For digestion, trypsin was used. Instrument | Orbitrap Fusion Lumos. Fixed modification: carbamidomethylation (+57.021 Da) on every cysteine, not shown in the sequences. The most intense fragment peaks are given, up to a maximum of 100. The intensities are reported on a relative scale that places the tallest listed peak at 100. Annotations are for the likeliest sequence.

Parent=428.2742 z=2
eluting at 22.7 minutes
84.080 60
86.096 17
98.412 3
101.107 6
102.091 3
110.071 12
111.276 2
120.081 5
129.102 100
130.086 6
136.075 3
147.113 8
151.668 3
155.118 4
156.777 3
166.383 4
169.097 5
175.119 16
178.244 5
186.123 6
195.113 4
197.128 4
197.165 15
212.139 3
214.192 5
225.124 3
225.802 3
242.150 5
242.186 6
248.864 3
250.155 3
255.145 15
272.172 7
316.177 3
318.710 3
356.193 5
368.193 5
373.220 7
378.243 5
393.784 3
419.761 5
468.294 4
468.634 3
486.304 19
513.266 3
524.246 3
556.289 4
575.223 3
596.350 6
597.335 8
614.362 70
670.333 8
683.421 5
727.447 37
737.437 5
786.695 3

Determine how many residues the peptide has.
Residues: 7.

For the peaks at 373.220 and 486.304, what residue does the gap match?
Peak-to-peak difference 113.084; matches leucine or isoleucine (L/I), residue mass 113.084.

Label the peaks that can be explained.
y1 +R (175.119); y2 +P (272.172); y3 +T (373.220); y4 +L (486.304); y5 +Q (614.362); y6 +I (727.447); b2 +KI (242.186); y2-NH3 (255.145); y3-NH3 (356.193); y4-H2O (468.294); y5-H2O (596.350); y5-NH3 (597.335); a1 (101.107); a2 (214.192); p-NH3 2+ (419.761); IQ internal (242.150); immonium K-NH3 (84.080); immonium L/I (86.096)

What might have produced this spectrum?
KIQLTPR
Confidence: high
Alternatives: none found

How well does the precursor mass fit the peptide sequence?
The calculated m/z comes out at 428.2742, for an error of +0.1 ppm.

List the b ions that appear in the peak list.
b2.

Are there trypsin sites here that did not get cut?
1 skipped, after K1.